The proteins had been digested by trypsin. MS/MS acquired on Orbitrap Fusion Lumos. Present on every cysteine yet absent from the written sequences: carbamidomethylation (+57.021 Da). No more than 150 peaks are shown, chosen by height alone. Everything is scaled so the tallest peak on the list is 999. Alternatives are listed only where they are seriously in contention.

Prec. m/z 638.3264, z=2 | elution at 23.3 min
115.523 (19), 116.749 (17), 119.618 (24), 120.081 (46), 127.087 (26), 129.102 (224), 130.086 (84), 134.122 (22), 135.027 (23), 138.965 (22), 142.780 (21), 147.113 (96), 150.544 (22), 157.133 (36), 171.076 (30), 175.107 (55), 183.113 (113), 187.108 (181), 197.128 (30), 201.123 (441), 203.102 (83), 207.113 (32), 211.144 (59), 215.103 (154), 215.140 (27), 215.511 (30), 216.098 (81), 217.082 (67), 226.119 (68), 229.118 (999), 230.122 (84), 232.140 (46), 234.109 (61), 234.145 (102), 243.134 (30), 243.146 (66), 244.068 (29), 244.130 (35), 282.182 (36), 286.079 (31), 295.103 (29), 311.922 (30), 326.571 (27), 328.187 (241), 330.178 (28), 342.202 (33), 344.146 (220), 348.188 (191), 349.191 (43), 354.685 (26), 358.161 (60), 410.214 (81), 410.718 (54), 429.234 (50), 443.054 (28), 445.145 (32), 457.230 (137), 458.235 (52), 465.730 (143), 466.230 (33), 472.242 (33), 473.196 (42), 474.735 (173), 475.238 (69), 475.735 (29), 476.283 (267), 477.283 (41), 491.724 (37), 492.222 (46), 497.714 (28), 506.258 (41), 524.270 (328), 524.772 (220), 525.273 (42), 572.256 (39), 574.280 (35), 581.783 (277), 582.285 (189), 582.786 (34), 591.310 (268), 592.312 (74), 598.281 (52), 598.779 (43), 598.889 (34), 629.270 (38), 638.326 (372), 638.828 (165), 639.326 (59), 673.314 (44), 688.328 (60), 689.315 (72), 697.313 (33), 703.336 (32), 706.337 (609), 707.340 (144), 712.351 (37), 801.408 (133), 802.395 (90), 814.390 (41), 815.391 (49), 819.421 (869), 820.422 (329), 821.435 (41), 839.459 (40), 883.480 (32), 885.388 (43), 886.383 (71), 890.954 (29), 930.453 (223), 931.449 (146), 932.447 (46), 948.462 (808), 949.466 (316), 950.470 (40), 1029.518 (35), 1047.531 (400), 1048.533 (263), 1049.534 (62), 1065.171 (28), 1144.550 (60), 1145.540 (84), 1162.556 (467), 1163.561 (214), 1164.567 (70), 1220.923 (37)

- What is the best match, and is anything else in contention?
  IDVELDDKNSK (confidence 99%)

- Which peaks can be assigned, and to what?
  - 147.113: y(1)
- 234.145: y(2)
- 348.188: y(3)
- 476.283: y(4)
- 591.310: y(5)
- 706.337: y(6)
- 819.421: y(7)
- 410.214: y(7)(2+)
- 948.462: y(8)
- 474.735: y(8)(2+)
- 1047.531: y(9)
- 524.270: y(9)(2+)
- 1162.556: y(10)
- 581.783: y(10)(2+)
- 229.118: b(2)
- 328.187: b(3)
- 457.230: b(4)
- 129.102: y(1)-H2O
- 130.086: y(1)-NH3
- 330.178: y(3)-H2O
- 574.280: y(5)-NH3
- 688.328: y(6)-H2O
- 689.315: y(6)-NH3
- 801.408: y(7)-H2O
- 802.395: y(7)-NH3
- 930.453: y(8)-H2O
- 465.730: y(8)-H2O(2+)
- 1029.518: y(9)-H2O
- 1144.550: y(10)-H2O
- 1145.540: y(10)-NH3
- 201.123: a(2)
- 429.234: a(4)
- 638.326: precursor(2+)
- 187.108: int(DV-CO)
- 215.103: int(DV)
- 215.140: int(EL-CO)
- 243.134: int(EL)
- 243.146: int(KN)
- 244.130: int(DK)
- 342.202: int(VEL)
- 344.146: int(DVE)
- 358.161: int(ELD)
- 472.242: int(LDDK)
- 473.196: int(DDKN)
- 230.122: b(2) iso1
- 349.191: y(3) iso1
- 410.718: y(7)(2+) iso1
- 458.235: b(4) iso1
- 466.230: y(8)-H2O(2+) iso1
- 475.238: y(8)(2+) iso1
- 475.735: y(8)(2+) iso2
- 477.283: y(4) iso1
- 524.772: y(9)(2+) iso1
- 525.273: y(9)(2+) iso2
- 582.285: y(10)(2+) iso1
- 582.786: y(10)(2+) iso2
- 592.312: y(5) iso1
- 638.828: precursor(2+) iso1
- 639.326: precursor(2+) iso2
- 707.340: y(6) iso1
- 820.422: y(7) iso1
- 931.449: y(8)-H2O iso1
- 932.447: y(8)-H2O iso2
- 949.466: y(8) iso1
- 950.470: y(8) iso2
- 1048.533: y(9) iso1
- 1049.534: y(9) iso2
- 1163.561: y(10) iso1
- 1164.567: y(10) iso2